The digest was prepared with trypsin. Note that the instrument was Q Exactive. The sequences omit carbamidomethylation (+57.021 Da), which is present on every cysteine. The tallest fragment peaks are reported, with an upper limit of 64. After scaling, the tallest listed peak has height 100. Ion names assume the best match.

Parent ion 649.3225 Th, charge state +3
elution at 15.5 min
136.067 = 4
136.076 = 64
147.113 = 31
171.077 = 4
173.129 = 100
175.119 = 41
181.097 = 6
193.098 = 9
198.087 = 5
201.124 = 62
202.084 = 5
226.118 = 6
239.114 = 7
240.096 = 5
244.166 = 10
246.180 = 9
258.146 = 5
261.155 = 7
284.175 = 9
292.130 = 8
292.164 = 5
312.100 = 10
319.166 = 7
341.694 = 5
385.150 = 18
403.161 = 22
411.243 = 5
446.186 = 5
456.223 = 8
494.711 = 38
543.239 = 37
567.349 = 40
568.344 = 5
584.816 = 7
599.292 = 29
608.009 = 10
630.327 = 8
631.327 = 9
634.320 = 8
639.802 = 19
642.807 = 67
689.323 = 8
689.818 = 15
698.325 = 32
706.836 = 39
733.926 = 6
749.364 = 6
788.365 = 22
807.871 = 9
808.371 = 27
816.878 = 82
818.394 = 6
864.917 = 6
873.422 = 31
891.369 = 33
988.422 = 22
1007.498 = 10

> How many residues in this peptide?
Its length is 19 residues.

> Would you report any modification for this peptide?
None.

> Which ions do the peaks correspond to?
175.119 y1
567.349 y4
284.175 y4^2+
341.694 y5^2+
599.292 y12^2+
642.807 y13^2+
706.836 y14^2+
788.365 y15^2+
816.878 y16^2+
873.422 y17^2+
201.124 b2
808.371 b17^2+
698.325 y14-17^2+
807.871 y16-18^2+
864.917 y17-17^2+
173.129 a2
202.084 int(SGG)
292.130 int(YQ)
136.076 imm(Y)

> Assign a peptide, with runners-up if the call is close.
SLLGYQSGGGSAGEDHVRR, secure

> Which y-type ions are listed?
y1, y4, y5, y12, y13, y14, y15, y16 and y17.

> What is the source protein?
Cytochrome P450 20A1 (Cyp20a1, Q8BKE6), residues 106 to 124.

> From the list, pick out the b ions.
b2 and b17.